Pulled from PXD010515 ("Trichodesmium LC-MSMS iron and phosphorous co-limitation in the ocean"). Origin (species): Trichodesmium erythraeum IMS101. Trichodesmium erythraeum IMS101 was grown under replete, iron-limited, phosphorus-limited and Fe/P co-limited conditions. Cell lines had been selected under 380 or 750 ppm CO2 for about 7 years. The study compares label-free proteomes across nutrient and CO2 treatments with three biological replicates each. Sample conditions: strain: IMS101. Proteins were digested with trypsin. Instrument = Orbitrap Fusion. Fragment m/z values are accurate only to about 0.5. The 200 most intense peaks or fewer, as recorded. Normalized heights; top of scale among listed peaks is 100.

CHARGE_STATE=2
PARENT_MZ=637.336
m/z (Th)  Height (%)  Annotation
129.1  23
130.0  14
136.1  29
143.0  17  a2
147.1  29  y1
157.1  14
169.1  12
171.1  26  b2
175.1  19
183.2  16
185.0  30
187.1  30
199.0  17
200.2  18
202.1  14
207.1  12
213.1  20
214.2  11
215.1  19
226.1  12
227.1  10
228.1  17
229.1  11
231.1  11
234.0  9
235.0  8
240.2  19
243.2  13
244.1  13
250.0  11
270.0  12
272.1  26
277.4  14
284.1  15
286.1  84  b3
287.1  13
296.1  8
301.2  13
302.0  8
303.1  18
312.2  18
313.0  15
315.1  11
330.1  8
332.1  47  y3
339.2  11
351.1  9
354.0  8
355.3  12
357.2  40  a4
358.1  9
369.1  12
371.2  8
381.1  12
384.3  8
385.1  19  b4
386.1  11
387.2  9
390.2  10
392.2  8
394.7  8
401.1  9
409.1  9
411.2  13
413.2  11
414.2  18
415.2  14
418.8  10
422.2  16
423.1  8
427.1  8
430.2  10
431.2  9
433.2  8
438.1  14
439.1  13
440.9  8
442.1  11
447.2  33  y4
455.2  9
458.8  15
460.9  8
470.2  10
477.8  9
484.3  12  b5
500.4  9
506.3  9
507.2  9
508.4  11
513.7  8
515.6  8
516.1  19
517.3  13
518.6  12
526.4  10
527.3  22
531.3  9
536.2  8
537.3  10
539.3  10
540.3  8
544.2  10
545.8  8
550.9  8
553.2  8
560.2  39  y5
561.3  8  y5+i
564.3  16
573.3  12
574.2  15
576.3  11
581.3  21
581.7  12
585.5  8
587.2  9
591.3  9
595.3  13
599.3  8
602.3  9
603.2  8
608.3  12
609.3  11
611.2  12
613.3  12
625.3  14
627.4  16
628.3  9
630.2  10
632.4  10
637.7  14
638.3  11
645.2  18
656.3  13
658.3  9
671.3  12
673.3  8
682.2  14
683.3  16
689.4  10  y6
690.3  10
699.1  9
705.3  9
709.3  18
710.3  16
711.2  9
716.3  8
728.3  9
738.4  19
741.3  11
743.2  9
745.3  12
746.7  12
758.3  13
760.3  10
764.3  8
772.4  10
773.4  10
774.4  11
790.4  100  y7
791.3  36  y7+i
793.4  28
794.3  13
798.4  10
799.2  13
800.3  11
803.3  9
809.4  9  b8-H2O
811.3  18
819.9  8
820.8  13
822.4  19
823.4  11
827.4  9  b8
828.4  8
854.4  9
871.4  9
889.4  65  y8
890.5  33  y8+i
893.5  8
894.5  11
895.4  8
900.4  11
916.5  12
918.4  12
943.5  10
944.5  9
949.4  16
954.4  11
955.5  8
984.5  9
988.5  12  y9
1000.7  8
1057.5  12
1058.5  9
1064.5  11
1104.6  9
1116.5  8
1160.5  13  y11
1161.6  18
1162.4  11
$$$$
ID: LGDVVTEIDGQK (prob. 0.99)
Explained intensity: 23% | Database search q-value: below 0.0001 | Protein: Peptidase S1 and S6, chymotrypsin/Hap (Tery_4416, Q10WH0) | Position in protein: 355-366 | Measured neutral mass: 1272.657 Da | Residues the ladder does not order: G10-Q11